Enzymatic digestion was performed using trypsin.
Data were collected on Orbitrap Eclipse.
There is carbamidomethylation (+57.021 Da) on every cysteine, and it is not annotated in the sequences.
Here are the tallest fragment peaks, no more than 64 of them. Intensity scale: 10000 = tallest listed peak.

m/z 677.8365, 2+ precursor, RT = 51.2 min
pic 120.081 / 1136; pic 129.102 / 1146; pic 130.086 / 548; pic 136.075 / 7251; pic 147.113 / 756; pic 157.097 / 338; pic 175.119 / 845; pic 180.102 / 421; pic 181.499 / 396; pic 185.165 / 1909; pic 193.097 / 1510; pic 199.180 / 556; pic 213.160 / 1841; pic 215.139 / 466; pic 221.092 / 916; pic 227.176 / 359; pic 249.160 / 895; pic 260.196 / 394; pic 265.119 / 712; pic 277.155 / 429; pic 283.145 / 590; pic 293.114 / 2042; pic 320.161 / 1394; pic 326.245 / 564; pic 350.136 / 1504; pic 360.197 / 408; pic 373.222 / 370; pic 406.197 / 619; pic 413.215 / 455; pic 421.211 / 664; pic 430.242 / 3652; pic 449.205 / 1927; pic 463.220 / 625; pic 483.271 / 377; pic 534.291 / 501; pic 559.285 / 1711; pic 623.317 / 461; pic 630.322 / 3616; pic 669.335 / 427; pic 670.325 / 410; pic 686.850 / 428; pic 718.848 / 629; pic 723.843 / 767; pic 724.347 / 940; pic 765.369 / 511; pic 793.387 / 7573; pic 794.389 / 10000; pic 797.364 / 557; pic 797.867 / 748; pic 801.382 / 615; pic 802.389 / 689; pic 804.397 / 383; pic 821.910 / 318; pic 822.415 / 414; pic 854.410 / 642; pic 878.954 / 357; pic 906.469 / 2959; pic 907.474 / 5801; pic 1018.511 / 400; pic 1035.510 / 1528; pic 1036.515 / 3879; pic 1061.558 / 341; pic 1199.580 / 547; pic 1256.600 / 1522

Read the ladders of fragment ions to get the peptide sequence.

Since the precursor at m/z 677.8365 has charge 2+, its neutral mass is 1353.658 Da.

Starting from water plus a proton (19.018), the y series reads from the C-terminus:
y1 175.119: +156.101 = R
y3 373.222: +198.103 = maybe P + T; order not shown
y4 430.242: +57.020 = G
y5 559.285: +129.043 = E
y6 630.322: +71.037 = A
y7 793.387: +163.065 = Y
y8 906.469: +113.082 = L/I
y9 1035.510: +129.041 = E
Delta mass, final y ion to intact peptide (MH+): 319.16 = maybe R + Y; order not shown

Beginning at a proton (1.007), read the b ions from the N-terminus:
b? 157.097: +156.090 = maybe R, or G + V; order not shown
b? 320.161: +163.064 = Y
b? 449.205: +129.044 = E

These steps get as far as <gap 156.090>YELYAEG<gap 198.103>R, leaving the gaps open. Any L could be I.

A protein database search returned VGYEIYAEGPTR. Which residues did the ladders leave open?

Gap 156.090 -> VG (156.090)
Gap 198.103 -> PT (198.100)
Peptide mass: 1353.656 Da (calculated).

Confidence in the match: 99%
Fragment assignments:
793.387 → y_7
136.075 → imm Y
430.242 → y_4
630.322 → y_6
906.469 → y_8
293.114 → int(YE)
449.205 → b_4
559.285 → y_5
1035.510 → y_9
193.097 → int(GY-CO)
350.136 → int(GYE)
320.161 → b_3
129.102 → a_2
221.092 → int(GY)
249.160 → int(IY-CO)
175.119 → y_1
265.119 → int(YE-CO)
421.211 → a_4
463.220 → int(GYEI)
406.197 → int(YEI)
413.215 → y_4-NH3
277.155 → int(IY)
373.222 → y_3
157.097 → b_2